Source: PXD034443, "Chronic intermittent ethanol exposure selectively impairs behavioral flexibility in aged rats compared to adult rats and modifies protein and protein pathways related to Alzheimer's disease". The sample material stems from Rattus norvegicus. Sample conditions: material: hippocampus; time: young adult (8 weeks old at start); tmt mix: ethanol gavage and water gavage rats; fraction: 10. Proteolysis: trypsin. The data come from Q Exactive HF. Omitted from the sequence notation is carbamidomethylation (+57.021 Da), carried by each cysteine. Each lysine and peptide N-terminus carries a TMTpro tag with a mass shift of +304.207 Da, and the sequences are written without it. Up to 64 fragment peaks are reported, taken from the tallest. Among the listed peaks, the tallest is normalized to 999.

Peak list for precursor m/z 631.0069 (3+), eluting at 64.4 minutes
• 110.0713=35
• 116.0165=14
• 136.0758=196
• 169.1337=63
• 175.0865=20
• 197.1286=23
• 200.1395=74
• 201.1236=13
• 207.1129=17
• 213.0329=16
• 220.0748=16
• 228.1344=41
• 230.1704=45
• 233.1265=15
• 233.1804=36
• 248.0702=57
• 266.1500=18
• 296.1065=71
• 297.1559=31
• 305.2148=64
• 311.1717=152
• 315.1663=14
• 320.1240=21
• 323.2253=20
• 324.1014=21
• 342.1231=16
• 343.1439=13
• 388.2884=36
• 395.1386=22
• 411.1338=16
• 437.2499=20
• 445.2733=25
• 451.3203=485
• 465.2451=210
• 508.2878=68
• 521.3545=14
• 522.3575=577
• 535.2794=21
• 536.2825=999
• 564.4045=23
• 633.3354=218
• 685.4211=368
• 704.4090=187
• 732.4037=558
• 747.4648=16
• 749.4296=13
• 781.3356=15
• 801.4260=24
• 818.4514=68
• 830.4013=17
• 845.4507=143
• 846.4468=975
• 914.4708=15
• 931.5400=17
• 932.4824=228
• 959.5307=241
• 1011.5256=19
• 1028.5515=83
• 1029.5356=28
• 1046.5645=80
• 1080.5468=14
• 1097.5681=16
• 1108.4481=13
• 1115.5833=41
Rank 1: CAPVNISCYAK
Conf.: 99%
Modifications: only the fixed ones; Chemical formula: C70[13C]14H137N17[15N]4O23S2; Calculated mass: 1889.9989 Da; Precursor mass error: -0.0 ppm; Cleavages seen: 10 of 10; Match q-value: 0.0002; Residues the ladder does not order: none
Fragment ions: 136.0758 Y immonium | 169.1337 internal PV-CO | 197.1286 internal PV | 200.1395 internal NI-CO | 201.1236 internal IS | 220.0748 internal SC-CO | 228.1344 internal NI | 248.0702 internal SC | 296.1065 internal CY-CO | 297.1559 internal NIS-H2O | 305.2148 intact tag | 311.1717 internal PVN | 315.1663 internal NIS | 324.1014 internal CY | 395.1386 internal CYA | 411.1338 internal SCY | 437.2499 a1+ | 451.3203 y1+ | 465.2451 b1+ | 508.2878 a2+ | 522.3575 y2+ | 536.2825 b2+ | 633.3354 b3+ | 685.4211 y3+ | 704.4090 a4+ | 732.4037 b4+ | 818.4514 a5+ | 845.4507 y4+ | 846.4468 b5+ | 914.4708 y5-H2O+ | 931.5400 a6+ | 932.4824 y5+ | 959.5307 b6+ | 1028.5515 b7-H2O+ | 1029.5356 b7-NH3+ | 1046.5645 b7+